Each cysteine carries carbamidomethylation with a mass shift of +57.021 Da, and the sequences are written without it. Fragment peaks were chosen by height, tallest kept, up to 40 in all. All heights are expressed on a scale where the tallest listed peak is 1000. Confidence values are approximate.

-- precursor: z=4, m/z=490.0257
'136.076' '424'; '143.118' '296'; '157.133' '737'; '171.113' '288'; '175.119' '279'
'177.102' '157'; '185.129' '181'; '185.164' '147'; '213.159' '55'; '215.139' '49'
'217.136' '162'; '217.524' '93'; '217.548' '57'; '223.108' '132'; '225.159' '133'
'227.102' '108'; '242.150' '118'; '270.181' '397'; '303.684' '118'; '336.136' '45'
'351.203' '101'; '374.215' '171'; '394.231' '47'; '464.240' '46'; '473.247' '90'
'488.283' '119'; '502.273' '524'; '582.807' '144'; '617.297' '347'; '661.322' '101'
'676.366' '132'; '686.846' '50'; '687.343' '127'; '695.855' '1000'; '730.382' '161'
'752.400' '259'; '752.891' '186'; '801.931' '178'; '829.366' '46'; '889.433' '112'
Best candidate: AIGLVIPELNGKLDGAAQR and a sodium ion in place of a proton (+21.982 Da), position not fixed by the fragments (0.90)
From protein: Glyceraldehyde-3-phosphate dehydrogenase (gapC, Q8DVV3); Location: 218-236; Organism: Streptococcus mutans; Measured neutral mass: 1956.074 Da
Assigned peaks: 143.118: int IG-CO | 157.133: a2 | 171.113: int IG | 175.119: y1 | 185.129: b2 | 185.164: int LV-CO | 213.159: int LV | 242.150: b3 | 270.181: int GLV | 374.215: y3 | 464.240: y13³⁺ | 502.273: y5 | 617.297: y6 | 686.846: y13-H2O²⁺ | 687.343: y13-NH3²⁺ | 695.855: y13²⁺ | 730.382: y7 | 752.400: y14²⁺ | 801.931: y15²⁺

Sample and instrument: Sampled organism(s): Streptococcus mutans serotype C. Experimental condition: material: cytoplasmic membrane; medium: Terleckyj defined medium; genotype: wild type. Digestion of the proteins employed trypsin. For these measurements the instrument was Q Exactive HF.